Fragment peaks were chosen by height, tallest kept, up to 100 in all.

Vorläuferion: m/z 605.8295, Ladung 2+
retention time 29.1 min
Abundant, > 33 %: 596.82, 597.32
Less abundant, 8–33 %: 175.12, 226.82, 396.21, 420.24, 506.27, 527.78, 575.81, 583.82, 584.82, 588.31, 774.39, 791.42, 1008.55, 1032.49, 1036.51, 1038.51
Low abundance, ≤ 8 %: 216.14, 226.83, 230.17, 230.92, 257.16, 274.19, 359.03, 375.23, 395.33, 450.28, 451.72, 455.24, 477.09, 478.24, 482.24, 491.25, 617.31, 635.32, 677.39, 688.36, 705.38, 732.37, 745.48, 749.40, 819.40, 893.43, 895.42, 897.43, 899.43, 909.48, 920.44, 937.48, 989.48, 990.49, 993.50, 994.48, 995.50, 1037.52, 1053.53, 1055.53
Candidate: (+304.21)-DREMTVR - confident
PTMs: a TMTpro tag on the N-terminus
Theoretical neutral mass: 1209.6460 Da
Explained intensity: 53%
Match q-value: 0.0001
Order taken from the database: none
Matched peaks:
ion	m/z
parent-NH3 2+	597.32
parent-H2O 2+	596.82
y1	175.12
b1	420.24
y6	791.42
y6 2+	396.21
y4	506.27
y6-NH3	774.39
y5	635.32
b3-NH3	688.36
b4-NH3	819.40
b3	705.38
b5-NH3	920.44
b5	937.48
y5-H2O	617.31
a3	677.39
a5	909.48
y3	375.23
y2	274.19
y2-NH3	257.16

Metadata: Proteins were cut into peptides with trypsin. Mass spectrometer: Orbitrap Fusion Lumos.